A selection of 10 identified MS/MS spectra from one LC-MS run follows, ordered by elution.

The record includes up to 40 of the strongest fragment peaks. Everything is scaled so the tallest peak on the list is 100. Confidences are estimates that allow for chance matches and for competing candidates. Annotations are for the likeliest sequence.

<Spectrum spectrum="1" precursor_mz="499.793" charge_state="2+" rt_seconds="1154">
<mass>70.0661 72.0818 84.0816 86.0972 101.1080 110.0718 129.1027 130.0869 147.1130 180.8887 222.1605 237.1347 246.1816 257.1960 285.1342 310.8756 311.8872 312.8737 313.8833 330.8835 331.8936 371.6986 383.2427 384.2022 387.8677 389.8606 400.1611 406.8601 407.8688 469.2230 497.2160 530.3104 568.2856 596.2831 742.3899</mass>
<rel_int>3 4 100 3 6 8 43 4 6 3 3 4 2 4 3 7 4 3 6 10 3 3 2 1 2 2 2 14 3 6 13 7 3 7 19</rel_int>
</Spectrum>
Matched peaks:
70.07  immonium P
72.08  immonium V
84.08  immonium K-NH3
101.11  a1
110.07  immonium H
129.10  y1-H2O
130.09  y1-NH3
147.11  y1
246.18  y2
257.20  b2
371.70  y6++
383.24  y3
384.20  FHV internal
400.16  DFH internal
497.22  PDFH internal
530.31  y4
596.28  PDFHV internal
742.39  y6
Leading candidate: KKPDFHVK
Conf.: almost certain
Modifications: none | Formula: C47H75N13O11 | Cleavages seen: 5 of 7

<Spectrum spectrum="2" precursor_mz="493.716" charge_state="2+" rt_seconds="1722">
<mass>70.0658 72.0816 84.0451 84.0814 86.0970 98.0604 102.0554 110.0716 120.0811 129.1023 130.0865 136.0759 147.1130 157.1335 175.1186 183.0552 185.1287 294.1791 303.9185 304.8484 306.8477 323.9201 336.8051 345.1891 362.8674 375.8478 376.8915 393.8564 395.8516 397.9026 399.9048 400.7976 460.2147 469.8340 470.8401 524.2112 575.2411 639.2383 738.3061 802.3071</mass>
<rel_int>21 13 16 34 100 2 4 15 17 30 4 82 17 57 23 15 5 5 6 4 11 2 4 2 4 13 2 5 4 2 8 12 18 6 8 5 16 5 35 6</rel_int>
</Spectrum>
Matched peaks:
86.10  immonium L/I
136.08  immonium Y
157.13  a2
175.12  y1
185.13  b2
345.19  y3-CH4SO
460.21  y4-CH4SO
524.21  y4
575.24  y5-CH4SO
639.24  y5
738.31  y6-CH4SO
802.31  y6
Leading candidate: ALYDDM[+15.9949]SR
Conf.: almost certain
Modifications: oxidation on M6 | Formula: C40H63N11O16S | Cleavages seen: 4 of 7

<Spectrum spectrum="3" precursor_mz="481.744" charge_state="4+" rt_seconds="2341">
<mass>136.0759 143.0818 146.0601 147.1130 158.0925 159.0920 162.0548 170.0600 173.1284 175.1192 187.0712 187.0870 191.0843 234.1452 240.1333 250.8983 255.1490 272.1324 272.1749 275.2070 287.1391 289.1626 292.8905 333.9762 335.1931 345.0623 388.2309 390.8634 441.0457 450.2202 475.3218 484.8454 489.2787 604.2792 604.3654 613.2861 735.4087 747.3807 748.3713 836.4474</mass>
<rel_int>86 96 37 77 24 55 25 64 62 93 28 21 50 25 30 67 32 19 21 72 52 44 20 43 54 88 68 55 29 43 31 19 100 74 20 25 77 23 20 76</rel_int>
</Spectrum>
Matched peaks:
147.11  y1
191.08  a2
275.21  y2
475.32  y4
604.28  b5
604.37  y5
735.41  y6
836.45  y7
Leading candidate: SMKEQLGENATMESIKK
Conf.: highly likely
Modifications: none | Formula: C79H138N22O29S2 | Cleavages seen: 7 of 16

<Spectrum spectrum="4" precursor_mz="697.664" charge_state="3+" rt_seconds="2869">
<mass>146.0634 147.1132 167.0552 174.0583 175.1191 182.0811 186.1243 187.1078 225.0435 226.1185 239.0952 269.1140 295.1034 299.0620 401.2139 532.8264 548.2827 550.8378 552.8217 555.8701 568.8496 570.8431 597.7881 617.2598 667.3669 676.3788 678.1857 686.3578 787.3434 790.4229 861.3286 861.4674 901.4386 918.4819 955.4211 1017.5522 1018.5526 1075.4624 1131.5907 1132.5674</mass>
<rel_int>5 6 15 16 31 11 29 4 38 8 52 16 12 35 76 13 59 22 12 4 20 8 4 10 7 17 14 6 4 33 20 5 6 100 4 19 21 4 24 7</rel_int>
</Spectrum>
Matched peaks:
146.06  a1
174.06  b1
175.12  y1
186.12  GK internal
401.21  y3
548.28  y4
617.26  b5
676.38  y5
790.42  y6
861.33  b7
918.48  y8
1017.55  y9
1018.55  y9 M+1
1131.59  y10
Leading candidate: [+42.0106]-MEGKEEDVNVGANKFPER
Conf.: almost certain
Modifications: acetylation on the N-terminus | Formula: C88H139N25O32S | Cleavages seen: 11 of 17

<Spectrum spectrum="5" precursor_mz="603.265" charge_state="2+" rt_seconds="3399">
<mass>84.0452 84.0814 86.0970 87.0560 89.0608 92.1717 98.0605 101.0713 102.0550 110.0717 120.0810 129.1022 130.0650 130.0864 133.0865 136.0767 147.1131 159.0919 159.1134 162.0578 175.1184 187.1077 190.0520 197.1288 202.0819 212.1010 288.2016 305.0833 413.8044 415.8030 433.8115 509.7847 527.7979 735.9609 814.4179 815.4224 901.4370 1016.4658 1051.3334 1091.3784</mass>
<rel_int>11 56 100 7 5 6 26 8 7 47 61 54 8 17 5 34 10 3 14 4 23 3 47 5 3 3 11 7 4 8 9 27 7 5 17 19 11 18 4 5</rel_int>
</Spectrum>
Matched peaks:
84.05  immonium E-H2O
86.10  immonium L/I
87.06  immonium N
102.06  immonium E
159.09  immonium W
162.06  a1
175.12  y1
190.05  b1
288.20  y2
814.42  y6
1016.47  y8
Leading candidate: [+42.0106]-M[+15.9949]DSPNWELR
Conf.: almost certain
Modifications: acetylation on the N-terminus and oxidation on M1 | Formula: C51H76N14O18S | Cleavages seen: 4 of 8

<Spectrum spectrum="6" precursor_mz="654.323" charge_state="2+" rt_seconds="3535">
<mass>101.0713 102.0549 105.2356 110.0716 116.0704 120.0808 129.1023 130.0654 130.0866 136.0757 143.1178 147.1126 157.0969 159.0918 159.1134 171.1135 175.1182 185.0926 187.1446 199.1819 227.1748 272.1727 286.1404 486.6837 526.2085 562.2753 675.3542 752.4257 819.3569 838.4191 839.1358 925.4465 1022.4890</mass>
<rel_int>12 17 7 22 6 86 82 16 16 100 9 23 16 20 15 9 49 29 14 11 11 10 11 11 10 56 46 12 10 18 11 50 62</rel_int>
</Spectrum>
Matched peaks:
136.08  immonium Y
143.12  a2
157.10  PS-CO internal
159.09  immonium W
171.11  b2
175.12  y1
185.09  PS internal
286.14  b3
562.28  y4
675.35  y5
838.42  y6
925.45  y7
1022.49  y8
Leading candidate: LGDPSYLSWNR
Conf.: almost certain
Modifications: none | Formula: C59H86N16O18 | Cleavages seen: 7 of 10

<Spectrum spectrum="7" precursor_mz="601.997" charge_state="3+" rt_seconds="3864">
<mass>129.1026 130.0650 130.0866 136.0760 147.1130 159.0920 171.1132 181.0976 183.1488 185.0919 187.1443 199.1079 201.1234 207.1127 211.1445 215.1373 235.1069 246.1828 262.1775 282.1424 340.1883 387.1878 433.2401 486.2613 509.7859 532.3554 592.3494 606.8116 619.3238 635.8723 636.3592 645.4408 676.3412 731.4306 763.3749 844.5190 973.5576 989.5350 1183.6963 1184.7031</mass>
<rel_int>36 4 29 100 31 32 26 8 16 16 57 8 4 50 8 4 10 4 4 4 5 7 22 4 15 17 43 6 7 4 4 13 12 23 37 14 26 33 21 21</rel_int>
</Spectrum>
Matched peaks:
129.10  y1-H2O
130.09  y1-NH3
136.08  immonium Y
147.11  y1
171.11  PT-CO internal
181.10  PT-H2O internal
183.15  PL-CO internal
185.09  SP internal
199.11  PT internal
207.11  a2
211.14  PL internal
235.11  b2
246.18  y2
340.19  PLE internal
387.19  PTTS internal
592.35  y10++
635.87  y11++
731.43  y6
844.52  y7
973.56  y8
1183.70  y10
1184.70  y10 M+1
Leading candidate: YAPTTSPLEIEKDIVK
Conf.: almost certain
Modifications: none | Formula: C82H134N18O27 | Cleavages seen: 8 of 15

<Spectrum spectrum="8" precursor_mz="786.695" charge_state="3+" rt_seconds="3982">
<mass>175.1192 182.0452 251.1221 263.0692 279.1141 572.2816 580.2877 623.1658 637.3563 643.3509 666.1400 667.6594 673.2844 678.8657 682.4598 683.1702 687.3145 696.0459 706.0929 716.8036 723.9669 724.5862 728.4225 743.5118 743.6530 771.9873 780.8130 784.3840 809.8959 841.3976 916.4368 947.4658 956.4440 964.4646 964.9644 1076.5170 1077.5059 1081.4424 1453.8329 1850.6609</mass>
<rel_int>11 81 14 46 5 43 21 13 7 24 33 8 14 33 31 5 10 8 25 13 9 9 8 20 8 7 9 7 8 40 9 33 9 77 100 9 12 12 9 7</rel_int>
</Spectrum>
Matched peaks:
175.12  y1
263.07  b2
572.28  y4
687.31  y5
809.90  y13++
947.47  y7
964.46  y16++
964.96  y16++ M+1
1076.52  y8
Leading candidate: DM[+15.9949]PAPPDGQTQKEFIDSYFR
Conf.: highly likely
Modifications: oxidation on M2 | Formula: C104H152N26O35S | Cleavages seen: 8 of 19

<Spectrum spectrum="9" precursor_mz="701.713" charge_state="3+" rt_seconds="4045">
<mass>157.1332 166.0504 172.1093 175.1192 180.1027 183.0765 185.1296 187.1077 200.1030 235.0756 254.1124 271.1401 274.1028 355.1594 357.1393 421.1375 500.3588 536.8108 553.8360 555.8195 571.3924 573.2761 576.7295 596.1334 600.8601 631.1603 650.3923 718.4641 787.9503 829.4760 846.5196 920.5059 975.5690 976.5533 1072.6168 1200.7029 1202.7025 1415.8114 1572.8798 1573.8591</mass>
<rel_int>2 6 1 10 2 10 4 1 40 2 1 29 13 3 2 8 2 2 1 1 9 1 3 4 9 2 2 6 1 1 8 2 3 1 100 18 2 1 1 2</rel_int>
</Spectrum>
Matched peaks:
157.13  AL-CO internal
172.11  a2
175.12  y1
183.08  b2-NH3
185.13  AL internal
200.10  b2
235.08  M[+15.9949]S internal
254.11  b3-NH3
271.14  b3
274.10  SAD internal
355.16  PEQ internal
421.14  M[+15.9949]SAD internal
500.36  y4
536.81  y9++
571.39  y5
600.86  y10++
650.39  y11++
718.46  y6
846.52  y7
975.57  y8
1072.62  y9
1200.70  y10
1572.88  y14
Leading candidate: AQALM[+15.9949]SADVKPEQFAILVR
Conf.: almost certain
Modifications: oxidation on M5 | Formula: C93H155N25O28S | Cleavages seen: 12 of 18

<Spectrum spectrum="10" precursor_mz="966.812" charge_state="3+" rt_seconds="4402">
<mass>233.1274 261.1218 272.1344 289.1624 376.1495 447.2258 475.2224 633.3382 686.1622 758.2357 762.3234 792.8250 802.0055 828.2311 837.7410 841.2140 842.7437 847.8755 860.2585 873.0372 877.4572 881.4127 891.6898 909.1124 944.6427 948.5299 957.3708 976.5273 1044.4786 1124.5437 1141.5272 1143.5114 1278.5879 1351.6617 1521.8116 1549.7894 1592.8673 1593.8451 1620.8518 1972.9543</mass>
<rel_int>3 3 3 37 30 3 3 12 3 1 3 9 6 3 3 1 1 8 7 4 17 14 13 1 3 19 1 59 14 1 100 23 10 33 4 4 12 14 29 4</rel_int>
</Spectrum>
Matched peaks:
233.13  YP-CO internal
261.12  YP internal
272.13  y2-NH3
289.16  y2
376.15  PYD internal
475.22  VPYD internal
633.34  b5
877.46  b7
881.41  y8
948.53  a8
976.53  b8
1044.48  y9
1124.54  y20-H2O++
1141.53  y10
1278.59  y11
1351.66  b11
1620.85  b14
Leading candidate: RAELYPFVPYDVVAHPYASGVYDNR
Conf.: highly likely
Modifications: none | Formula: C135H192N34O38 | Cleavages seen: 9 of 24

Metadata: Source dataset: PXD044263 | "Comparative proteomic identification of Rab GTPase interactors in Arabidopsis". Sample from Arabidopsis thaliana. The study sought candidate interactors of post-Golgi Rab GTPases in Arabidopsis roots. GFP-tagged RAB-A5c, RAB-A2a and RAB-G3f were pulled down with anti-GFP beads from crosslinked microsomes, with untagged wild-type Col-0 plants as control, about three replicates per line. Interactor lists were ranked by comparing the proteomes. The digesting enzyme was trypsin. The instrument used was Q Exactive.